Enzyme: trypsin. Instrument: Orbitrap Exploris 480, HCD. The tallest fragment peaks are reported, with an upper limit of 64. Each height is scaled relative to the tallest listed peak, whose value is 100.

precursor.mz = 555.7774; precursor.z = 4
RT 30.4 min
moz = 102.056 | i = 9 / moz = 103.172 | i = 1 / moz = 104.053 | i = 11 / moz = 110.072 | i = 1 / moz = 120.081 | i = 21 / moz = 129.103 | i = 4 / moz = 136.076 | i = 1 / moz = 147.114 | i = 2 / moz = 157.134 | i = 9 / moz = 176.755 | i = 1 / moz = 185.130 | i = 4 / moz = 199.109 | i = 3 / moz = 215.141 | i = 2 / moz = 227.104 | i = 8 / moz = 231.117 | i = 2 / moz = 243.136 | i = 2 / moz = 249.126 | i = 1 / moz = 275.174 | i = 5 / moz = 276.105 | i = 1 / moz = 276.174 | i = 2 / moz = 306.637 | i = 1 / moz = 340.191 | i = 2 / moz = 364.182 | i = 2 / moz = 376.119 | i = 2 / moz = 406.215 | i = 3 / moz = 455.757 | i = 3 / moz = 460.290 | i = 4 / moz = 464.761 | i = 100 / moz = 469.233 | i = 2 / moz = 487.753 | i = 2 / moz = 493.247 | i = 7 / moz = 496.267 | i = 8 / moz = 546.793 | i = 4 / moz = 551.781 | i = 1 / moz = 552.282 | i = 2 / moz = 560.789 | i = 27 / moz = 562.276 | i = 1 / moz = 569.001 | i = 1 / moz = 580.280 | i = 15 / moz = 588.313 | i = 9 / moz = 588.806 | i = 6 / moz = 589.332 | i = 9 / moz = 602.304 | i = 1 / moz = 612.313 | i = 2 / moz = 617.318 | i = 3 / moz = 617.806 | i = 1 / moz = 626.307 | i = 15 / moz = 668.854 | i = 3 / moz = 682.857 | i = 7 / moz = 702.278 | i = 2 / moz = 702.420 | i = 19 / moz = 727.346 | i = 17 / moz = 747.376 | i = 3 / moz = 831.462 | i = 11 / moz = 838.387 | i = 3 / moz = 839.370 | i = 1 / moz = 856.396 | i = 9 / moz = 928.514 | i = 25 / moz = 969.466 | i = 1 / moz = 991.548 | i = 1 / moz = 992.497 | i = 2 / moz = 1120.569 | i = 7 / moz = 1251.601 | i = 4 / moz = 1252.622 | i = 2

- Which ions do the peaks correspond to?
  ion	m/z
y1 +K	147.114
y3 +GA	275.174
y4 +M	406.215
y5 +S	493.247
y6 +S	580.280
y7 +F	727.346
y7++	364.182
y8 +E	856.396
y9 +L	969.466
b8++	496.267
b9 +E	1120.569
b9++	560.789
b10 +M	1251.601
b10++	626.307
b11++ +L	682.857
b12++ +E	747.376
y1-H2O	129.103
y6-H2O	562.276
y8-H2O	838.387
y8-NH3	839.370
b3-NH3	340.191
b8-NH3++	487.753
b9-H2O++	551.781
b9-NH3++	552.282
b10-NH3++	617.806
internal LE-CO	215.141
internal LE	243.136
internal SMG	276.105
internal DEM	376.119
immonium E	102.056
immonium M	104.053
immonium F	120.081
immonium Y	136.076

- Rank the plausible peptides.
  #1 KLDRISYDEMLEFSSMGAK (high, 99%)